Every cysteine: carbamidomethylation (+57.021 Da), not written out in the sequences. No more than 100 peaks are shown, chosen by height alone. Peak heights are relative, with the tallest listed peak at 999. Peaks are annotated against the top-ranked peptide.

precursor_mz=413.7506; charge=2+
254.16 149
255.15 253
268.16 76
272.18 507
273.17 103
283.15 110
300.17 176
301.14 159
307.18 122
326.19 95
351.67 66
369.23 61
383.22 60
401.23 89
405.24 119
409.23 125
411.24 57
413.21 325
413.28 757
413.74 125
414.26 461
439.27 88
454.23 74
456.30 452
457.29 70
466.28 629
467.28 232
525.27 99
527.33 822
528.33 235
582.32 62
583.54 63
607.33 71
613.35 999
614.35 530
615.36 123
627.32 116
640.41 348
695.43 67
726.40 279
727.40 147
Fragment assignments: 456.30 y4+, 527.33 y5+ +A, 640.41 y6+ +L, 300.17 b2+ +WL, 439.27 y4-NH3+, 272.18 a2+, 405.24 precursor-NH3++, 528.33 y5+ 13C
What it could be:
#1 WLAPAIR [95%]
Theoretical neutral mass: 825.4861 Da; Mass error: +0.7 ppm; Intensity explained: 29%; Backbone bonds with an ion: 3 of 6; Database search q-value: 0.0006; Precursor neutral mass: 825.487 Da; Order not shown by the fragments: P4-R7

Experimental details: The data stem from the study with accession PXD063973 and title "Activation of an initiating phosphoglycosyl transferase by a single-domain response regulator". The sample derives from Myxococcus xanthus DK 1622. Sample details: strain: DK1622 background; material: cells. Enzyme: trypsin. Fragmentation by HCD; spectra measured on Orbitrap Exploris 480.